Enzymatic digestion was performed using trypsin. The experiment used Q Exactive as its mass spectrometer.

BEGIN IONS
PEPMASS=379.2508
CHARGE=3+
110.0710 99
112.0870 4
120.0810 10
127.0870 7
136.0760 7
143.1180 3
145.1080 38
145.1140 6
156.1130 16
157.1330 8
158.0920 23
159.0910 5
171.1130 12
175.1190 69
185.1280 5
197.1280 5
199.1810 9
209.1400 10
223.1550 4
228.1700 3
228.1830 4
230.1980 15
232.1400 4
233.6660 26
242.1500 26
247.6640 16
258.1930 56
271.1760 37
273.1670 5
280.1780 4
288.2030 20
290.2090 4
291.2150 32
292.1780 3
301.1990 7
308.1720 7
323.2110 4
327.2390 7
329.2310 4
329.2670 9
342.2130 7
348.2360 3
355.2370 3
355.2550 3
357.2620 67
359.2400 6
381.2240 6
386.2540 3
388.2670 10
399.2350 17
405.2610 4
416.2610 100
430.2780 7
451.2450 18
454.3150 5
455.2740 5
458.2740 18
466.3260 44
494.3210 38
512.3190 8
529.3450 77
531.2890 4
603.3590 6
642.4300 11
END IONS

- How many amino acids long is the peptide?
  It has 9 residues.

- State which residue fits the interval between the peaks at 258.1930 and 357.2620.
  A gap of 99.0690 fits valine (V), residue mass 99.0684.

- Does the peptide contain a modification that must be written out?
  Reportable modification: yes; an iTRAQ 4-plex tag on the N-terminus.

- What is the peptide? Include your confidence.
  1) [iTRAQ4plex]-LVHIIGALR (prob. 99%)

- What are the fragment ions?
  175.1190 y1 +R, 288.2030 y2 +L, 359.2400 y3 +A, 416.2610 y4 +G, 529.3450 y5 +I, 642.4300 y6 +I, 258.1930 b1 +[iTRAQ4plex]-L, 357.2620 b2 +V, 494.3210 b3 +H, 247.6640 b3 2+, 158.0920 y1-NH3, 271.1760 y2-NH3, 342.2130 y3-NH3, 399.2350 y4-NH3, 512.3190 y5-NH3, 230.1980 a1, 329.2670 a2, 466.3260 a3, 143.1180 internal IG-CO, 157.1330 internal AL-CO, 171.1130 internal IG, 185.1280 internal AL, 242.1500 internal IGA, 355.2370 internal IIGA, 110.0710 imm. H, 112.0870 imm. R-NH3, 145.1080 intact tag

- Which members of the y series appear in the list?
  y1, y2, y3, y4, y5 and y6.